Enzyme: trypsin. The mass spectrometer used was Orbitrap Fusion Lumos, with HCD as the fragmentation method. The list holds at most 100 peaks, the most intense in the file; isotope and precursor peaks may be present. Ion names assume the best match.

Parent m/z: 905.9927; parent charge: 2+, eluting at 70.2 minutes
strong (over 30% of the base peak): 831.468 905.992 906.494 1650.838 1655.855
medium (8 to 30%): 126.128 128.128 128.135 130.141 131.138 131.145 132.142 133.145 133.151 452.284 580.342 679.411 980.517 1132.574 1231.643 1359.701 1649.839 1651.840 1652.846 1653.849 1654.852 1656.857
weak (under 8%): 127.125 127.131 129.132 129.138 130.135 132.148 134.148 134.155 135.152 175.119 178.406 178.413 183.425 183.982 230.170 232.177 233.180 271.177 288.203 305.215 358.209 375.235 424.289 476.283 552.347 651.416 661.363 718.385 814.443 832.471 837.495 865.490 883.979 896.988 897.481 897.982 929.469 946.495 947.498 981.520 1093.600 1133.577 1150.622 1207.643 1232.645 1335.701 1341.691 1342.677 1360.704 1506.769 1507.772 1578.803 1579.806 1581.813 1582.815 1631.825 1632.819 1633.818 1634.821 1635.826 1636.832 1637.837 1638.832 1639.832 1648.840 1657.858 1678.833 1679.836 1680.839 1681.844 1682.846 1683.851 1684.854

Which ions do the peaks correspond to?
m/z 905.992: precursor++
m/z 831.468: y8
m/z 906.494: precursor++ isotope
m/z 980.517: b5
m/z 1132.574: y10
m/z 580.342: b2
m/z 452.284: b1
m/z 128.135: reporter ion
m/z 132.142: reporter ion
m/z 1359.701: y12
m/z 131.145: reporter ion
m/z 131.138: reporter ion
m/z 679.411: b3
m/z 133.151: reporter ion
m/z 128.128: reporter ion
m/z 133.145: reporter ion
m/z 126.128: reporter ion
m/z 130.141: reporter ion
m/z 1231.643: y11
m/z 946.495: y9
m/z 127.125: reporter ion
m/z 129.132: reporter ion
m/z 132.148: reporter ion
m/z 127.131: reporter ion
m/z 129.138: reporter ion
m/z 130.135: reporter ion
m/z 175.119: y1
m/z 134.148: reporter ion
m/z 718.385: y7
m/z 135.152: reporter ion
m/z 134.155: reporter ion
m/z 832.471: y8 isotope
m/z 1506.769: b11-NH3
m/z 424.289: a1
m/z 897.481: precursor-NH3++
m/z 1093.600: b6
m/z 305.215: whole tag
m/z 865.490: b4
m/z 1342.677: y12-NH3
m/z 1360.704: y12 isotope
m/z 651.416: a3
m/z 1133.577: y10 isotope
m/z 896.988: precursor-H2O++
m/z 981.520: b5 isotope
m/z 1341.691: y12-H2O
m/z 1150.622: b7
m/z 1232.645: y11 isotope
m/z 1207.643: b8
m/z 1507.772: b11-NH3 isotope
m/z 661.363: y6
m/z 552.347: a2
m/z 1335.701: b9
m/z 476.283: y4
m/z 375.235: y3
m/z 947.498: y9 isotope
m/z 929.469: y9-NH3
m/z 288.203: y2
m/z 897.982: precursor-NH3++ isotope
m/z 271.177: y2-NH3
m/z 837.495: a4
m/z 814.443: y8-NH3
m/z 358.209: y3-NH3

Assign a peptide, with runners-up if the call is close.
- [TMTpro]-FQVWDLGGQTSIR (99%)

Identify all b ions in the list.
b1, b2, b3, b4, b5, b6, b7, b8 and b9.

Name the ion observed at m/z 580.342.
For m/z 580.342, the assignment is b2: the first 2 residues (FQ), charge 1+.

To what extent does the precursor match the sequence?
That is an error of +0.6 ppm, since the calculated m/z is 905.9922.

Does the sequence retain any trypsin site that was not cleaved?
Missed sites: 0.